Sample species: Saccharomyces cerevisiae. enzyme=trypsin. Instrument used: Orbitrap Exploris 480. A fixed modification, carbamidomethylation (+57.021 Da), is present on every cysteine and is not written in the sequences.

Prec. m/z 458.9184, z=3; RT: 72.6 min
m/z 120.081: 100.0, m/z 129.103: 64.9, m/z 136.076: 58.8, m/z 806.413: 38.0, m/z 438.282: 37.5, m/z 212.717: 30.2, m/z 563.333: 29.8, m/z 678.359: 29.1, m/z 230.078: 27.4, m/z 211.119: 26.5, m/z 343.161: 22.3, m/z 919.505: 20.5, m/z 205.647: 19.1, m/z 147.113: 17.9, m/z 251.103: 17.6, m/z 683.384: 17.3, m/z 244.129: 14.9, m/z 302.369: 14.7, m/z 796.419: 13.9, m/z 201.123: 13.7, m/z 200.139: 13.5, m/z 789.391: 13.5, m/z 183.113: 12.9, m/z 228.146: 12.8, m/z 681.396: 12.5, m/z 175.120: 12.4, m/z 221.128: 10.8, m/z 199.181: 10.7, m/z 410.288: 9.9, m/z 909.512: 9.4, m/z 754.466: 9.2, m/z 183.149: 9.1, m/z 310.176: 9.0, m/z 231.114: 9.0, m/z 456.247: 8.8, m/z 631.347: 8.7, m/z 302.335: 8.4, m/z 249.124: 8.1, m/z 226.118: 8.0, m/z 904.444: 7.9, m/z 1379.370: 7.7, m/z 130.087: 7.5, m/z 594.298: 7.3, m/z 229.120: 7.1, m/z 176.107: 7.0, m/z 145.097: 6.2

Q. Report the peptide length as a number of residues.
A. The peptide has 11 residues.

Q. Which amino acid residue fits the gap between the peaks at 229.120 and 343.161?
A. The gap equals 114.041 and corresponds to asparagine (N), which has a residue mass of 114.043.

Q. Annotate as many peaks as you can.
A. [(129.103, "y(1)-H2O"), (136.076, "imm. Y"), (806.413, "y(6)"), (563.333, "y(4)"), (678.359, "y(5)"), (343.161, "b(3)"), (919.505, "y(7)"), (147.113, "y(1)"), (201.123, "a(2)"), (789.391, "y(6)-NH3"), (456.247, "b(4)"), (130.087, "y(1)-NH3"), (229.120, "b(2)")]

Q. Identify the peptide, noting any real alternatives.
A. LDNLLQDYRPK - firm, 99%

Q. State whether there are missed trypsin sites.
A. Missed cleavages: none.

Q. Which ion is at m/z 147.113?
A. The peak at m/z 147.113 is assigned to y(1), which represents the last residue (K), charge 1+.